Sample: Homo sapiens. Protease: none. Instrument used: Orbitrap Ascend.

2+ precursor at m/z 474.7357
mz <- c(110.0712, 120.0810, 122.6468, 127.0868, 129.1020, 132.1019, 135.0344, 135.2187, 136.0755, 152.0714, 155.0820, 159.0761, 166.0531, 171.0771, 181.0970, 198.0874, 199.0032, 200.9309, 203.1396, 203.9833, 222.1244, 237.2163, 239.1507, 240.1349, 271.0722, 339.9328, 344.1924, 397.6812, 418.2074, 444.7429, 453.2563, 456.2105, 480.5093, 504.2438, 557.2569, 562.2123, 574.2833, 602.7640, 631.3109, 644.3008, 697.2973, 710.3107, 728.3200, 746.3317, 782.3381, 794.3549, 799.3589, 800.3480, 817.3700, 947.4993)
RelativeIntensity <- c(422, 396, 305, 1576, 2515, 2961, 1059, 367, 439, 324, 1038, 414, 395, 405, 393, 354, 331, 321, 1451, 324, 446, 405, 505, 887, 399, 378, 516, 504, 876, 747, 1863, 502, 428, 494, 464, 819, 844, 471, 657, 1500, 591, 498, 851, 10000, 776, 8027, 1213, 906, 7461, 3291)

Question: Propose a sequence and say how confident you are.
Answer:
- KQSTEGDAL (0.99)

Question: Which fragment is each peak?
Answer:
m/z 746.3317: b7
m/z 817.3700: b8
m/z 132.1019: y1
m/z 203.1396: y2
m/z 799.3589: b8-18
m/z 800.3480: b8-17
m/z 240.1349: b2-17
m/z 728.3200: b7-18
m/z 574.2833: b5
m/z 631.3109: b6
m/z 344.1924: b3
m/z 239.1507: b2-18
m/z 557.2569: b5-17

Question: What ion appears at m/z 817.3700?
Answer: At m/z 817.3700 the ion is b8, which denotes the first 8 residues (KQSTEGDA), charge 1+.

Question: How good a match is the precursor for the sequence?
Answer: From the calculated m/z, 474.7353, an error of +0.9 ppm follows.